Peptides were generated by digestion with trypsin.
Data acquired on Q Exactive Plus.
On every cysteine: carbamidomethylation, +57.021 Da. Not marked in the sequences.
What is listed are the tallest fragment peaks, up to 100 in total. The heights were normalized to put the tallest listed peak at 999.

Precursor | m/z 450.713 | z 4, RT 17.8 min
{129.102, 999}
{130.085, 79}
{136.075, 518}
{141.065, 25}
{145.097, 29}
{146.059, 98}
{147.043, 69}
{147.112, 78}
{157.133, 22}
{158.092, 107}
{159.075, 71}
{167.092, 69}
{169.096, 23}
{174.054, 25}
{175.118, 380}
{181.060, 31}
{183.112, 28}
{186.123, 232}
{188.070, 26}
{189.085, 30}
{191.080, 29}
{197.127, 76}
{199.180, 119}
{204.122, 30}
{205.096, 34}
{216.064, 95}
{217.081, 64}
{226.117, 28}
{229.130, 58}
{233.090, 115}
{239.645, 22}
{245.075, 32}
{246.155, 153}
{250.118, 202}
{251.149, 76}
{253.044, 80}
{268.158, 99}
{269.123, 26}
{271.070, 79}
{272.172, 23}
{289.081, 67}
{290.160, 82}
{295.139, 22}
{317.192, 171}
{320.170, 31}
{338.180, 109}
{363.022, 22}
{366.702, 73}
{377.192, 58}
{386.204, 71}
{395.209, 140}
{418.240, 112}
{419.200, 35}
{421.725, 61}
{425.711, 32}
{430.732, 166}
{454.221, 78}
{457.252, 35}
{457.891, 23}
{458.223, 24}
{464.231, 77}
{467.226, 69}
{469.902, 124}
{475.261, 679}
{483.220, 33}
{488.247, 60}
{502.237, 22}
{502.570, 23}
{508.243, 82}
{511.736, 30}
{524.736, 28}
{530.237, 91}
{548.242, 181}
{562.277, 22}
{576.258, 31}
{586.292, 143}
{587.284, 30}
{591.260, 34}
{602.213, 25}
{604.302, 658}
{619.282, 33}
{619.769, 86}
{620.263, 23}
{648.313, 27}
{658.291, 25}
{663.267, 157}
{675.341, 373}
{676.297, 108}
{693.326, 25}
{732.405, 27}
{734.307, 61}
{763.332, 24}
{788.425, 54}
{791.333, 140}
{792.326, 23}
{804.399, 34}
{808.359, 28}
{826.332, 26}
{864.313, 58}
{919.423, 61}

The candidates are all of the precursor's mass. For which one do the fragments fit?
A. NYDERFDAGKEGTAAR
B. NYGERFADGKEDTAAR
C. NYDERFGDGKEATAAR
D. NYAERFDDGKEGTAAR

The answer is A.

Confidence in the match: 0.99
Labelled peaks: Imm-Y (136.075), int. GT-18 (141.065), y1-17 (158.092), int. GT (159.075), y1 (175.118), int. GK (186.123), int. DE-28 (217.081), y2-17 (229.130), int. DE (245.075), y2 (246.155), a2 (250.118), y3 (317.192), y7^2+ (366.702), y8-18^2+ (386.204), y8^2+ (395.209), y4 (418.240), int. RFD (419.200), y9-18^2+ (421.725), y9^2+ (430.732), y5-18 (457.252), y13^3+ (469.902), y5 (475.261), y10^2+ (488.247), y14^3+ (508.243), int. DERF (548.242), y6-18 (586.292), y6 (604.302)